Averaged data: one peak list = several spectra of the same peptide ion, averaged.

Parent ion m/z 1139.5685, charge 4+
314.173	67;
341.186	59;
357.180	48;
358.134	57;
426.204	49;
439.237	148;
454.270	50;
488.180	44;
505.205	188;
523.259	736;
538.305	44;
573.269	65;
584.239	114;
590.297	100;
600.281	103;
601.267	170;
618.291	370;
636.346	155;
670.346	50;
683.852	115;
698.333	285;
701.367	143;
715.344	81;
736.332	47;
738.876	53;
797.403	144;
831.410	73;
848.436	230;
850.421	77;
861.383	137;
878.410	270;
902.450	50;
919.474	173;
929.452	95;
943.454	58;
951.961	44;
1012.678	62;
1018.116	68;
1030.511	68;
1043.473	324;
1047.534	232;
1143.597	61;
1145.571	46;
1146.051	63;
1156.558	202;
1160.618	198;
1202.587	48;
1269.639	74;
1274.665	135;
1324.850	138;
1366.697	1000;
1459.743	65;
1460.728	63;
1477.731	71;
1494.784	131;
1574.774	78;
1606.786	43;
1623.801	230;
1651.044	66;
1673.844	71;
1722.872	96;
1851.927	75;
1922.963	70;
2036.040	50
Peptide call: Q[-17.0265]ALKNYFAQLNGQDVNDLYELVLAEVEQPLLDMVMQYTR
Confidence in the match: confident, 99%
Modifications: cyclisation to pyroglutamate on Q1
Explained intensity: 59%
Backbone bonds with an ion: 23 of 38
Protein match: DNA-binding protein Fis (fis, P0A6R3)
Position in protein: 33-71
Peak identities: {"int(LAE)": 314.17, "int(VEQ)": 357.18, "y3": 439.24, "b5": 538.31, "y11++": 683.85, "y5": 698.33, "b6": 701.37, "y12-H2O++": 738.88, "y6": 797.40, "b7-NH3": 831.41, "b7": 848.44, "b8-NH3": 902.45, "b8": 919.47, "b17-NH3++": 943.45, "b17++": 951.96, "b9-NH3": 1030.51, "y8": 1043.47, "b9": 1047.53, "b10-NH3": 1143.60, "b20-NH3++": 1146.05, "y9": 1156.56, "b10": 1160.62, "b21-NH3++": 1202.59, "y10": 1269.64, "b11": 1274.67, "y11": 1366.70, "b13": 1459.74, "b13 iso1": 1460.73, "y12-NH3": 1477.73, "b14": 1574.77, "y13-NH3": 1606.79, "y13": 1623.80, "b15": 1673.84, "y14": 1722.87, "y15": 1851.93, "y16": 1922.96, "y17": 2036.04}

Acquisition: The sample was sourced from Escherichia coli. Peptides were fragmented with HCD.